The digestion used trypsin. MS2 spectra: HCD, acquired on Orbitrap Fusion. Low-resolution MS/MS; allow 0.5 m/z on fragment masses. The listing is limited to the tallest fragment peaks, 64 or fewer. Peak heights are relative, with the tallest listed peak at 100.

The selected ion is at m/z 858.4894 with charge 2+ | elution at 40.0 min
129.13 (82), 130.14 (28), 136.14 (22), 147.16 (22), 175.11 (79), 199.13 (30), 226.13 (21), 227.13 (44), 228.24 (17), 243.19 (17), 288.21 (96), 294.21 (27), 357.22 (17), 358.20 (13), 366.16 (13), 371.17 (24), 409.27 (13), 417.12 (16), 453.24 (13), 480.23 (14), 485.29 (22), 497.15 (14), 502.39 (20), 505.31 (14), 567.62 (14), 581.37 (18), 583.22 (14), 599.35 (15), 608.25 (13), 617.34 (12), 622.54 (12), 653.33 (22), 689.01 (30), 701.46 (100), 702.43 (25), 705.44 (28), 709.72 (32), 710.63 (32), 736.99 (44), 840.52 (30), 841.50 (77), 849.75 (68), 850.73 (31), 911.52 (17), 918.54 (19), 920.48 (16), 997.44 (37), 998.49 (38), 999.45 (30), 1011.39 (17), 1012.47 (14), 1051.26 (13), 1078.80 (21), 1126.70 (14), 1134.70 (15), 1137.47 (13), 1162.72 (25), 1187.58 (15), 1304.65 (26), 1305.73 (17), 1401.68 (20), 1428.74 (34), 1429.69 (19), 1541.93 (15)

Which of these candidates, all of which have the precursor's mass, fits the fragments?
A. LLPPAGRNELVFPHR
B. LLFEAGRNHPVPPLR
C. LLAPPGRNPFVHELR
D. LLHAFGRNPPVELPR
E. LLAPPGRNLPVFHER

The answer is C. Per candidate, the matched b and y ions number 7 for A, 7 for B, 12 for C, 6 for D and 6 for E.

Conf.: firm, 99%
What each peak is: y1+ at 175.11 | a2+ at 199.13 | b2+ at 227.13 | y2+ at 288.21 | y3+ at 417.12 | y5+ at 653.33 | b7+ at 705.44 | y12++ at 709.72 | p-H2O++ at 849.75 | y8+ at 1011.39 | y8+ 13C at 1012.47 | a11+ at 1134.70 | b11+ at 1162.72 | y11-NH3+ at 1304.65 | y11-NH3+ 13C at 1305.73 | b13+ at 1428.74 | b13+ 13C at 1429.69 | b14+ at 1541.93